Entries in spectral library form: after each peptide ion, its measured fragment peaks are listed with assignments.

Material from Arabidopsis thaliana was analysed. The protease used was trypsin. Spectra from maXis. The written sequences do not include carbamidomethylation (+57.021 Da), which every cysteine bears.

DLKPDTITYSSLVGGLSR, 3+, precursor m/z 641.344
[298.137:19]
[334.187:20]
[341.180:20] (KPD internal)
[363.181:19]
[401.196:16]
[432.254:39] (y4+)
[433.751:16]
[436.221:13]
[464.247:16]
[474.248:17]
[489.237:19]
[489.275:100] (y5+)
[497.292:14]
[510.249:17]
[518.265:16]
[522.260:14]
[524.278:13] (b9++)
[539.254:36]
[545.298:21]
[581.280:16]
[588.290:14]
[588.347:97] (y6+)
[634.329:18]
[638.353:19]
[644.300:16]
[644.382:14]
[651.342:19]
[653.332:17]
[655.358:20]
[657.363:36]
[670.394:24]
[680.332:18]
[692.833:20]
[701.423:28] (y7+)
[710.384:22]
[722.328:15]
[726.392:16]
[727.434:39]
[755.463:17]
[765.385:19] (b15-H2O++)
[783.420:44] (b7+)
[788.459:49] (y8+)
[820.422:15]
[839.481:19]
[847.449:16] (y16++)
[850.399:25]
[865.924:43]
[866.465:19] (b8-H2O+)
[868.446:13]
[875.496:22] (y9+)
[884.471:23] (b8+)
[888.352:29]
[940.508:16]
[980.522:17]
[990.514:22]
[999.446:13]
[999.494:14]
[1038.550:14] (y10+)
[1047.549:15] (b9+)
[1060.950:16]
[1069.442:28]
[1109.572:23]
[1203.594:17] (b11-H2O+)
[1270.552:18]
Reliability: 99%